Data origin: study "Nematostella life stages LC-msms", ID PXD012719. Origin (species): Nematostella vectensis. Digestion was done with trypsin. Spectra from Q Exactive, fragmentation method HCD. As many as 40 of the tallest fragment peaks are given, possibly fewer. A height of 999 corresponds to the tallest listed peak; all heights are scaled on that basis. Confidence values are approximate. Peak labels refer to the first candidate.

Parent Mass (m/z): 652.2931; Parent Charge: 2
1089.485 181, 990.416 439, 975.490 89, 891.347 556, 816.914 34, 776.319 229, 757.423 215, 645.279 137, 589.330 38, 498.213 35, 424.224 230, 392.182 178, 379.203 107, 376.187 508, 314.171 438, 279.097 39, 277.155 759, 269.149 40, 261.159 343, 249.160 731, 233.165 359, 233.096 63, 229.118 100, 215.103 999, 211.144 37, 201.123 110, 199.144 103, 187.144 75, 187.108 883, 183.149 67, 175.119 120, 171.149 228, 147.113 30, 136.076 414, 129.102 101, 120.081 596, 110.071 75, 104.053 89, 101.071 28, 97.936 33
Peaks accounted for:
175.119 → y1 +R
498.213 → y3 +C(+57.02)Y
645.279 → y4 +F
776.319 → y5 +M
891.347 → y6 +D
990.416 → y7 +V
1089.485 → y8 +V
215.103 → b2 +DV
314.171 → b3 +V
187.108 → a2
171.149 → int. VV-CO
199.144 → int. VV
104.053 → Imm-M
120.081 → Imm-F
136.076 → Imm-Y
Likeliest peptide: DVVVDMFC(+57.02)YR (high)
PTMs: carbamidomethylation on C8; Formula: C57H86N14O17S2; Calculated mass: 1302.5737 Da; Matched intensity: 55%; Bonds covered: 7 of 9; Organism: Nematostella vectensis; Observed mass: 1302.572 Da; Residues the ladder does not order: D1-V2, C8-Y9